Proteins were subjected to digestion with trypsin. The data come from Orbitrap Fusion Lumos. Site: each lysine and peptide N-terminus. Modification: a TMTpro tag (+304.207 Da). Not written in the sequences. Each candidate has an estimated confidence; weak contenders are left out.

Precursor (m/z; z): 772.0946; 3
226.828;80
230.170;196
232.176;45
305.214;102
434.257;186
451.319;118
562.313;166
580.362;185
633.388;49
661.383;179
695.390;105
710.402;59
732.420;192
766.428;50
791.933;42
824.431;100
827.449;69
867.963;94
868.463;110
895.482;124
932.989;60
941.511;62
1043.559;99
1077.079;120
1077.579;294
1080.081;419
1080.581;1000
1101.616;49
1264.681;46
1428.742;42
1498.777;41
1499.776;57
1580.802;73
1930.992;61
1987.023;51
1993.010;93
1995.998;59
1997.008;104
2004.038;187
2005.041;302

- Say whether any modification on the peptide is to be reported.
  No, none to report.

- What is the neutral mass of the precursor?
  It comes to 2313.262 Da, via (m/z − 1.00728) × 3.

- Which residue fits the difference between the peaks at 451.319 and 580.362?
  It works out to 129.043, which fits glutamate (E) (residue mass 129.043).

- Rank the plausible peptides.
  EQVAYYKEDEK (99%)

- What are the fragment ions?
  305.214 intact tag | 434.257 b1 | 451.319 y1 | 562.313 b2 | 580.362 y2 | 633.388 a3 | 661.383 b3 | 695.390 y3 | 710.402 y6^2 | 732.420 b4 | 791.933 y7^2 | 824.431 y4 | 827.449 y8^2 | 867.963 b9^2 | 868.463 b9^2 13C | 895.482 b5

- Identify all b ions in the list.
  b1, b2, b3, b4, b5 and b9.

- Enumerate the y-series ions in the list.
  y1, y2, y3, y4, y6, y7 and y8.

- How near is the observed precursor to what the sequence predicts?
  Compared with the calculated m/z (772.0964), the error amounts to -2.3 ppm.

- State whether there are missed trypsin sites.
  1, on the C-terminal side of K7.